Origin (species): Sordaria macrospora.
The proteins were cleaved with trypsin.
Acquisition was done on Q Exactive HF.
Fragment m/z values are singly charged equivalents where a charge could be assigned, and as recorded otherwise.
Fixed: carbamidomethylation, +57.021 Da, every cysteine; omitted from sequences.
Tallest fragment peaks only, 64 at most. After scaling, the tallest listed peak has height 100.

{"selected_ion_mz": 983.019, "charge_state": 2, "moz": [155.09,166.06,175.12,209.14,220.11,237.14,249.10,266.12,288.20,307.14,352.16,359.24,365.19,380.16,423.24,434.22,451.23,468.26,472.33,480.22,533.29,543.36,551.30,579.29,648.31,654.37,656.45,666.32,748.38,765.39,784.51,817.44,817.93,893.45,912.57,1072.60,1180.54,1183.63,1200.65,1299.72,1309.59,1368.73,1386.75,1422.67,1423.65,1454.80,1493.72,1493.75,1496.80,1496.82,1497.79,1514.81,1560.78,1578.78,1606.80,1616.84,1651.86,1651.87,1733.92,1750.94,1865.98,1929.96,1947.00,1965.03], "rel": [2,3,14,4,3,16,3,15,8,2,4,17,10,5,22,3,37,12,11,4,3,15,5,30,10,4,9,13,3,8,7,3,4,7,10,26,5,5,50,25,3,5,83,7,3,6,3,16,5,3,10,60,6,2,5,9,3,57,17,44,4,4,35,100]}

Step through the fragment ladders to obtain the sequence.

Taking the precursor at m/z 983.019 with its charge of 2+, we get a neutral mass of 1964.023 Da.

The y series is read from the C-terminus and starts from water plus a proton (19.018):
y1 175.12: +156.10 = R
y2 288.20: +113.08 = L/I
y3 359.24: +71.04 = A
y4 472.33: +113.09 = L/I
y5 543.36: +71.03 = A
y6 656.45: +113.09 = L/I
y7 784.51: +128.06 = Q
y8 912.57: +128.06 = Q
y9 1072.60: +160.03 = C(+57.02)
y10 1200.65: +128.05 = Q
y11 1299.72: +99.07 = V
y12 1386.75: +87.03 = S
y13 1514.81: +128.06 = Q
y14 1651.87: +137.06 = H
y15 1750.94: +99.07 = V
y16 1865.98: +115.04 = D
Gap between the last y ion and the whole peptide (MH+): 99.05 = V

For the b series, read from the N-terminus and start from a proton (1.007):
b? 451.23: +450.22 = a gap, not read here
b? 579.29: +128.06 = Q
b? 666.32: +87.03 = S
b? 765.39: +99.07 = V
b? 893.45: +128.06 = Q
b? 1309.59: +416.14 = a gap, not read here
b? 1493.72: +184.13 = a gap, perhaps A + L/I
b? 1606.80: +113.08 = L/I
From the last b ion up to MH+ less water: 340.22 = a gap, not read here

Matched peptide: VDVHQSVQCQQLALALR. Calculated mass: 1964.026 Da. The steps do not tell L from I, so the letters chosen there are not shown by the ladders.

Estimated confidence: 99%
Ions assigned: {"175.12": "y1", "209.14": "VH-CO internal", "237.14": "VH internal", "266.12": "HQ internal", "288.20": "y2", "359.24": "y3", "365.19": "VHQ internal", "423.24": "a4", "451.23": "b4", "472.33": "y4", "480.22": "DVHQ internal", "543.36": "y5", "551.30": "a5", "579.29": "b5", "648.31": "b6-H2O", "656.45": "y6", "666.32": "b6", "765.39": "b7", "784.51": "y7", "817.44": "y14-H2O^2", "817.93": "y14-NH3^2", "893.45": "b8", "912.57": "y8", "1072.60": "y9", "1183.63": "y10-NH3", "1200.65": "y10", "1299.72": "y11", "1309.59": "b11", "1368.73": "y12-H2O", "1386.75": "y12", "1493.72": "b13", "1496.80": "y13-H2O", "1497.79": "y13-NH3", "1514.81": "y13", "1606.80": "b14", "1651.87": "y14", "1733.92": "y15-NH3", "1750.94": "y15", "1865.98": "y16", "1965.03": "p"}